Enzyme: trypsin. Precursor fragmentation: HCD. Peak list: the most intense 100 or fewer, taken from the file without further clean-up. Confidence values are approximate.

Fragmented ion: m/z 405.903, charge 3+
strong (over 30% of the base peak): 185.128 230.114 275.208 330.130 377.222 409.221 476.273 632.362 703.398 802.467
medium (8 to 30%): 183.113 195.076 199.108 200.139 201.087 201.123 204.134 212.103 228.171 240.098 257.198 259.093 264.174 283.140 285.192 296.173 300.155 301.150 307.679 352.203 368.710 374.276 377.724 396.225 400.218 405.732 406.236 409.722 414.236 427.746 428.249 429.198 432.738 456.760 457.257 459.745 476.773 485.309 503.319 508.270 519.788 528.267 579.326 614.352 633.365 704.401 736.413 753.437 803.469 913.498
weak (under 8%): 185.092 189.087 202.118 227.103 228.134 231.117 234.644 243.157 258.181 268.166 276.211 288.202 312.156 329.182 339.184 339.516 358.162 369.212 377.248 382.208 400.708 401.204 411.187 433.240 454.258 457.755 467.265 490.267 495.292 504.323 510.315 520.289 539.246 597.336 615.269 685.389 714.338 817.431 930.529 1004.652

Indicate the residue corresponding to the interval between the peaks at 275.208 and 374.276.
A gap of 99.068 fits valine (V), residue mass 99.068.

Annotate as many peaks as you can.
275.208 y2+; 374.276 y3+; 503.319 y4+; 632.362 y5+; 703.398 y6+; 352.203 y6++; 802.467 y7+; 930.529 y8+; 185.128 b2+; 414.236 b4+; 257.198 y2-H2O+; 485.309 y4-H2O+; 243.157 y4-H2O++; 614.352 y5-H2O+; 307.679 y5-H2O++; 685.389 y6-H2O+; 913.498 y8-NH3+; 456.760 y8-H2O++; 457.257 y8-NH3++; 268.166 b3-H2O+; 396.225 b4-H2O+; 495.292 b5-H2O+; 258.181 a3+; 283.140 internal-ATQ-H2O; 300.155 internal-VAE; 301.150 internal-ATQ; 329.182 internal-TQV; 330.130 internal-AEE; 358.162 internal-EEV; 400.218 internal-ATQV; 429.198 internal-VAEE; 276.211 y2+ iso1; 457.755 y8-NH3++ iso1; 504.323 y4+ iso1; 633.365 y5+ iso1; 704.401 y6+ iso1; 803.469 y7+ iso1

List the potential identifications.
LATQVAEEVKK
Reliability: 0.99
Alternatives: -

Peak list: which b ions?
b2 and b4.